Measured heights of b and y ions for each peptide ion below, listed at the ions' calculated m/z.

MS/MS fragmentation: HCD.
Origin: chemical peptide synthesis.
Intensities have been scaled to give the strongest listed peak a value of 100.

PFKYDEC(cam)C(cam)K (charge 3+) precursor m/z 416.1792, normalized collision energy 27
147.11/8% <y1>
234.09/1% <y3++>
245.13/7% <b2>
268.65/3% <b4++>
307.14/19% <y2>
326.16/21% <b5++>
373.22/4% <b3>
390.68/2% <b6++>
437.66/2% <y6++>
467.17/32% <y3>
470.70/4% <b7++>
501.70/47% <y7++>
536.29/6% <b4>
550.71/1% <b8++>
575.24/100% <y8++>
596.22/31% <y4>
651.31/4% <b5>
711.24/27% <y5>
780.36/3% <b6>
874.31/92% <y6>
940.39/2% <b7>
1002.40/3% <y7>

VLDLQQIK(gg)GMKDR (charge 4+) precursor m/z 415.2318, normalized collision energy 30
175.12/41% <y1>
213.16/35% <b2>
290.15/14% <y2>
303.66/12% <y5++>
328.19/77% <b3>
418.24/19% <y3>
424.72/86% <y6++>
441.27/17% <b4>
444.25/5% <y10+++>
481.27/58% <y7++>
545.30/36% <y8++>
549.28/17% <y4>
606.30/100% <y5>
609.32/24% <y9++>
665.87/29% <y10++>
723.38/37% <y11++>
848.44/36% <y6>
961.52/9% <y7>
1089.58/6% <y8>

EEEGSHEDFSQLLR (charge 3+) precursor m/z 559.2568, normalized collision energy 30
175.12/55% <y1>
259.09/14% <b2>
265.18/4% <y4++>
288.20/49% <y2>
401.29/100% <y3>
529.35/93% <y4>
572.79/41% <y9++>
616.38/81% <y5>
644.82/89% <y11++>
709.34/68% <y12++>
763.45/22% <y6>
773.86/7% <y13++>
878.47/29% <y7>
1007.52/37% <y8>

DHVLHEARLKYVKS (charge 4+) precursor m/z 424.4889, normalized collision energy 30
106.05/72% <y1>
234.14/16% <y2>
253.09/100% <b2>
301.66/20% <b5++>
320.17/3% <b8+++>
352.16/60% <b3>
365.22/11% <y9+++>
366.18/7% <b6++>
400.56/5% <b10+++>
410.90/13% <y10+++>
448.60/9% <y11+++>
454.91/5% <b11+++>
465.25/23% <b4>
481.62/16% <y12+++>
482.80/15% <y8++>
487.94/17% <b12+++>
496.28/4% <y4>
530.64/21% <b13+++>
547.32/47% <y9++>
600.34/16% <b10++>
602.30/4% <b5>
615.85/19% <y10++>
681.87/12% <b11++>
731.40/9% <b12++>

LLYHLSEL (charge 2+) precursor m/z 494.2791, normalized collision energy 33
132.10/100% <y1>
227.18/36% <b2>
261.14/3% <y2>
461.26/5% <y4>
527.30/67% <b4>
598.32/27% <y5>
640.38/29% <b5>
727.41/29% <b6>
761.38/64% <y6>
856.46/40% <b7>
874.47/31% <y7>

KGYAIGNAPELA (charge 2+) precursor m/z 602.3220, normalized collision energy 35
186.12/1% <b2>
203.14/50% <y2>
332.18/1% <y3>
349.19/4% <b3>
352.69/4% <b7++>
388.21/17% <b8++>
420.22/11% <b4>
429.23/28% <y4>
436.73/4% <b9++>
500.27/3% <y5>
501.26/2% <b10++>
533.31/29% <b5>
590.33/6% <b6>
704.37/23% <b7>
775.41/94% <b8>
855.46/2% <y9>
872.46/4% <b9>
1001.51/100% <b10>
1114.59/2% <b11>

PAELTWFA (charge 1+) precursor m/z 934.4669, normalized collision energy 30
169.10/21% <b2>
237.12/6% <y2>
298.14/100% <b3>
411.22/53% <b4>
423.20/5% <y3>
512.27/30% <b5>
698.35/15% <b6>
845.42/3% <b7>